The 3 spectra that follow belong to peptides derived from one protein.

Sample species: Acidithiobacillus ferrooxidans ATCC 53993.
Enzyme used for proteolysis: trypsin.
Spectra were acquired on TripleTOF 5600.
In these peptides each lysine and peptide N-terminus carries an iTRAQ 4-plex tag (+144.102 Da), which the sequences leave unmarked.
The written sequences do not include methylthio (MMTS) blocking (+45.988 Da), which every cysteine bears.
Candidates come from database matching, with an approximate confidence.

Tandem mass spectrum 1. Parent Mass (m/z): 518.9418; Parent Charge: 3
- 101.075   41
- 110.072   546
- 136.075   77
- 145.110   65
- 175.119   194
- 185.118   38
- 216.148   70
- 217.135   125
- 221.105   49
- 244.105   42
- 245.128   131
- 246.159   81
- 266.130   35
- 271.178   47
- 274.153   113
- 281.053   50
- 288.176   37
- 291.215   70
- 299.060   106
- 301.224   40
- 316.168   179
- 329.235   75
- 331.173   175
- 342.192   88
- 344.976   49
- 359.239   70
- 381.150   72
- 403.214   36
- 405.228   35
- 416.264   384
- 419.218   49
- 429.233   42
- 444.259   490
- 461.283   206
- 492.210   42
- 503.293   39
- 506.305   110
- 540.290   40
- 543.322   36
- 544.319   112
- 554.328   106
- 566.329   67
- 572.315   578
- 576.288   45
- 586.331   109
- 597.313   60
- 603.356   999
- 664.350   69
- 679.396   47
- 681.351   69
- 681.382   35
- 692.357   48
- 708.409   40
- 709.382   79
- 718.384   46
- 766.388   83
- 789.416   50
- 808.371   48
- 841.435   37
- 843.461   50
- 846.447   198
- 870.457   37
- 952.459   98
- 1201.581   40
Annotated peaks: 603.356 (y5); 572.315 (b4); 110.072 (immonium H); 444.259 (b3); 416.264 (a3); 846.447 (y8); 175.119 (y1); 331.173 (b2); 245.128 (internal PF); 217.135 (internal PF-CO); 274.153 (b1); 544.319 (a4); 506.305 (y4); 586.331 (y5-NH3); 952.459 (b8); 766.388 (b6); 246.159 (a1); 709.382 (b5); 381.150 (internal HGAD); 359.239 (y3); 145.110 (intact tag); 789.416 (y7); 419.218 (b7++); 692.357 (b5-NH3); 271.178 (y2-NH3); 718.384 (y6); 681.382 (a5)
Peptide: EGLQHGADPFALR 0.99

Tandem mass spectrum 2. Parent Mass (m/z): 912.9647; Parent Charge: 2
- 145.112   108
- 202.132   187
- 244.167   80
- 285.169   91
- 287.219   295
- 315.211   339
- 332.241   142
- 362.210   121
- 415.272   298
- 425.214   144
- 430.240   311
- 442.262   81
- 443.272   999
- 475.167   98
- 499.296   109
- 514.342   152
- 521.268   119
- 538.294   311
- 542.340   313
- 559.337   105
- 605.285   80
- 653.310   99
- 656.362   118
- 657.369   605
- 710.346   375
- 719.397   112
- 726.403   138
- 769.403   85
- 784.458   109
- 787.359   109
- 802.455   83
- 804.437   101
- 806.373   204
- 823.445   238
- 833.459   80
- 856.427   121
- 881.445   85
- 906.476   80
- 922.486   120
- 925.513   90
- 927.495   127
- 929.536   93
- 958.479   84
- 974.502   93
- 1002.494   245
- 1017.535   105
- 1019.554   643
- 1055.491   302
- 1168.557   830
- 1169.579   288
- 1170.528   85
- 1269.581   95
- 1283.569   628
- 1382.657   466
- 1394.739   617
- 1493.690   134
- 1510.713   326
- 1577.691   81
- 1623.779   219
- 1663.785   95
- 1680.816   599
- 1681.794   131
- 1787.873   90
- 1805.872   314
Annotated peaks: 443.272 (b3); 1168.557 (y10); 1019.554 (y9); 1283.569 (y11); 657.369 (b5); 1382.657 (y12); 710.346 (y6); 315.211 (b2); 1510.713 (y13); 542.340 (b4); 538.294 (y4); 415.272 (a3); 287.219 (a2); 1002.494 (b8); 823.445 (y7); 1623.779 (y14); 806.373 (b6); 202.132 (b1); 1493.690 (y13-NH3); 922.486 (y8); 521.268 (y4-NH3)
Peptide: GLQVDCPVIGDRYSL 0.99

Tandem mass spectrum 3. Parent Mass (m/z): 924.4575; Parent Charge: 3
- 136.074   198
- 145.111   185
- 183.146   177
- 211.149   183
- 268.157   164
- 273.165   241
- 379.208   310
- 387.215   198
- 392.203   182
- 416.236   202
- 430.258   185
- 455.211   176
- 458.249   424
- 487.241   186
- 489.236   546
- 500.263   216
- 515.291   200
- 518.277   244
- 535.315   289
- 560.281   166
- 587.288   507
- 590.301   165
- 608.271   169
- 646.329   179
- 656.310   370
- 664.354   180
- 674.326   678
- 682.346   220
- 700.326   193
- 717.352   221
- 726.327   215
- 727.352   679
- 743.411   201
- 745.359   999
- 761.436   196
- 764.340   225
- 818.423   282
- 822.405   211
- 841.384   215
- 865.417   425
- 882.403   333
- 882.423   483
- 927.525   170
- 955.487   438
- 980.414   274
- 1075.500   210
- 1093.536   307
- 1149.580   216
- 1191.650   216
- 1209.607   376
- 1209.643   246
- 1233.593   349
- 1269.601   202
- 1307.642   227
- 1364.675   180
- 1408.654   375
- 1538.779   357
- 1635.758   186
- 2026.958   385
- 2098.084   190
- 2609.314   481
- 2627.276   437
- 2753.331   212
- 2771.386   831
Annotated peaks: 745.359 (b7); 727.352 (b7-H2O); 674.326 (b6); 489.236 (internal PIYD); 587.288 (b5); 882.423 (y7); 955.487 (b9); 458.249 (b4); 2026.958 (y17); 1209.607 (y10); 1408.654 (y12-NH3); 656.310 (b6-H2O); 1538.779 (y13); 1233.593 (b11); 379.208 (y3); 535.315 (y4); 980.414 (y8-NH3); 518.277 (y4-NH3); 273.165 (b1); 764.340 (y6-NH3); 136.074 (immonium Y); 387.215 (b3); 1635.758 (y14-H2O); 646.329 (a6); 268.157 (y4++)
Peptide: QGGAESAPIYDITDVLDTMDRFGR 0.99

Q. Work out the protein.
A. MBL fold metallo-hydrolase (DN052_09730, A0A2W1K1W4).

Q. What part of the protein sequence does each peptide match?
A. QGGAESAPIYDITDVLDTMDRFGR (117-140), EGLQHGADPFALR (303-315), GLQVDCPVIGDRYSL (448-462).

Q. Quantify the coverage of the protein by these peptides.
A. covered=52; length=462 residues; coverage=11%